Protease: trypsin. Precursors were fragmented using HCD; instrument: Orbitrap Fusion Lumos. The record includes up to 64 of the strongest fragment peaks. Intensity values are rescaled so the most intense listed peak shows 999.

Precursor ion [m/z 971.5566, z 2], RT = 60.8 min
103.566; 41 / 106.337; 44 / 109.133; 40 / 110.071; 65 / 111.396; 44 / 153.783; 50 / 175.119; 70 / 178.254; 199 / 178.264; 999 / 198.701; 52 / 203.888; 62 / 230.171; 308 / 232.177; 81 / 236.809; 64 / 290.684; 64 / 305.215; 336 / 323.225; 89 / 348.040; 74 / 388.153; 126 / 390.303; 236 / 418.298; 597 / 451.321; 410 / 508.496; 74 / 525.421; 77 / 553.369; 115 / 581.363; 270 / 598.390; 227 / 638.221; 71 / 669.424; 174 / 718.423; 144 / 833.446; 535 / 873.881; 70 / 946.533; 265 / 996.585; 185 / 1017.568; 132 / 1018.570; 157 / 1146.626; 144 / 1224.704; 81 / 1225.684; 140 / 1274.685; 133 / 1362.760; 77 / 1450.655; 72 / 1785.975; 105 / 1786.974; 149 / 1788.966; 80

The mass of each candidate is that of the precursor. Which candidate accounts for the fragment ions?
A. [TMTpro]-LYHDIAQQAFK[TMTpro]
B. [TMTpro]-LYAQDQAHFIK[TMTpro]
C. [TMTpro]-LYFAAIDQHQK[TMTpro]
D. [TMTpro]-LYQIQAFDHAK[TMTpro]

Answer: A, [TMTpro]-LYHDIAQQAFK[TMTpro].

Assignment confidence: firm
Peak identities:
H immonium	110.07
whole tag	305.22
a1	390.30
b1	418.30
y1	451.32
a2	553.37
b2	581.36
y2	598.39
y3	669.42
b3	718.42
b4	833.45
b5	946.53
y6	996.59
b6	1017.57
b6 iso1	1018.57
y8	1224.70